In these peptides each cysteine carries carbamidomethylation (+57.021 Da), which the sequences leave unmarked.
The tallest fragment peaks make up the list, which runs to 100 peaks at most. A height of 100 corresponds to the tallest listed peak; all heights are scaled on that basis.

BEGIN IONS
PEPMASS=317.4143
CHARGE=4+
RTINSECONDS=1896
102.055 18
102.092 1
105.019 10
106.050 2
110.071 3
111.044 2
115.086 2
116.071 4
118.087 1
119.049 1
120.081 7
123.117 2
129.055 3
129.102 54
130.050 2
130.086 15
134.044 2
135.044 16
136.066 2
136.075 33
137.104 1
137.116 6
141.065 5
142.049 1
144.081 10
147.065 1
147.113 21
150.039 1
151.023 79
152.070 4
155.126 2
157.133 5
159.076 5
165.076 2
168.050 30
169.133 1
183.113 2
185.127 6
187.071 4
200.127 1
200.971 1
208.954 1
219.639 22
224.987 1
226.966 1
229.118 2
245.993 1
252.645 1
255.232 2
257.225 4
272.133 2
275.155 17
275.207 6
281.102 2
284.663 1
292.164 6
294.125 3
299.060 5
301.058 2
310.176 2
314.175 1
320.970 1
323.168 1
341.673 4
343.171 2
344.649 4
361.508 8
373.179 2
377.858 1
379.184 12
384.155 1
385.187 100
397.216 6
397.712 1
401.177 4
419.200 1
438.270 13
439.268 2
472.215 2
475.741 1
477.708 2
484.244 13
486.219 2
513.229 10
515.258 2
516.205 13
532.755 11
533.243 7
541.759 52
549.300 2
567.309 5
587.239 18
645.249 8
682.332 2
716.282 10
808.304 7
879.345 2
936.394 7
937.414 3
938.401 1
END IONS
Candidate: IADREDEYKK, 0.99
Mods: none
Calculated mass: 1265.6252 Da
Matched intensity: 57%
Source protein: Splicing factor 3B subunit 1 (SF3B1, O75533)
Protein positions: 112-121
Taxon: Homo sapiens
Residues the ladder does not order: R4-E5
Peaks accounted for: 385.19 -> y9+++, 129.10 -> y1-H2O, 541.76 -> y8++, 136.08 -> Imm-Y, 219.64 -> y3++, 147.11 -> y1, 102.06 -> Imm-E, 275.16 -> y4-H2O++, 130.09 -> y1-NH3, 484.24 -> y7++, 516.21 -> internal-DRED, 438.27 -> y3, 532.76 -> y8-H2O++, 361.51 -> y8+++, 533.24 -> y8-NH3++, 292.16 -> internal-YK, 275.21 -> y2, 185.13 -> b2, 567.31 -> y4, 157.13 -> a2, 159.08 -> internal-AD-CO, 341.67 -> y5++, 187.07 -> internal-AD, 401.18 -> internal-DRE, 472.22 -> internal-ADRE, 343.17 -> internal-ADR, 272.13 -> internal-DR, 549.30 -> y4-H2O, 323.17 -> y7+++

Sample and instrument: Sampled organism(s): Homo sapiens. Sample conditions: material: prostate tissue (FFPE radical prostatectomy); extract: whole cell protein extract, SAX fractionated; method: Super-SILAC spike-in reference, Q Exactive. The digest was prepared with trypsin. Fragmentation by HCD.